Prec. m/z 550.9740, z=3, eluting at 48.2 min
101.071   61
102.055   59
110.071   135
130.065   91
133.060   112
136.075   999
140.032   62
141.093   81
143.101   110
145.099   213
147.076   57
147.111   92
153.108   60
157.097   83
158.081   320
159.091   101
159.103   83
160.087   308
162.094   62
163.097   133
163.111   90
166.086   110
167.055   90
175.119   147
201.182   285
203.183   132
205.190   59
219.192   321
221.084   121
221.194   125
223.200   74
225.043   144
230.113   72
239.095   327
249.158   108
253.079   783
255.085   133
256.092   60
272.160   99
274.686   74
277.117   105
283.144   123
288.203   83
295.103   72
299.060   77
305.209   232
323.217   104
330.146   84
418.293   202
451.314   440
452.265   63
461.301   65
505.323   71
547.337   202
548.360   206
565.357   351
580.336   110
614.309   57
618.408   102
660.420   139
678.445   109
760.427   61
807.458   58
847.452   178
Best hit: FYDTGLLYLNK(+304.21) 0.50
Observed mass: 1649.900 Da
Fragment matches:
136.08  Y immonium
451.31  y1
565.36  y2
283.14  a2
678.45  y3
272.16  internal TGL

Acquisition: The material is from Penaeus vannamei. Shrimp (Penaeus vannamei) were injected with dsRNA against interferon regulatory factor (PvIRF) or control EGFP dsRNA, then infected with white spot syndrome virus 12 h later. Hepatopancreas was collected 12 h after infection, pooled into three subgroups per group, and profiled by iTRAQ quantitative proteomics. Sample details: material: hepatopancreas; treatment: white spot syndrome virus infection; time: 12 h post infection. The sample was digested using trypsin. Instrument = Q Exactive HF.